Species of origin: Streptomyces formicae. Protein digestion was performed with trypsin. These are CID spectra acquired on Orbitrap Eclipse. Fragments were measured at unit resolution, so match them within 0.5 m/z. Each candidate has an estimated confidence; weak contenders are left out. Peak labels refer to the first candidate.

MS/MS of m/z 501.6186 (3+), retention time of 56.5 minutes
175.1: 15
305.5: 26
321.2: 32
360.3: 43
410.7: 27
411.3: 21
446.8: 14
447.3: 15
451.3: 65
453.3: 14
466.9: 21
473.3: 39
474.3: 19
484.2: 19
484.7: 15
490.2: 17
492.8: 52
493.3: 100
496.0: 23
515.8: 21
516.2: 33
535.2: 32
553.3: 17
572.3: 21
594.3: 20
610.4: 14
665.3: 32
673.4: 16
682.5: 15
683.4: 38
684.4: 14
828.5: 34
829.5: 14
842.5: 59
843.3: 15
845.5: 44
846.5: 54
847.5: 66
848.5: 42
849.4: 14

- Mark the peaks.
  y1+ +R (175.1); y4+ +GGA (360.3); y5+ +I (473.3); y6+ +H (610.4); y8++ +PL (410.7); y10++ +SA (490.2); b4+ (683.4); b6++ +PL (447.3); b7++ +H (516.2); b8++ +I (572.3); b11++ +GGA (665.3); b3-H2O+ (594.3); precursor-H2O+++ (496.0); b4+ isotope (684.4)

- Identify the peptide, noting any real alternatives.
  (tmtpro)-YGSAPLHIGGAR
Probability correct: 0.99

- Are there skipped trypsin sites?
  Zero missed sites.

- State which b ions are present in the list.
  b4, b6, b7, b8 and b11.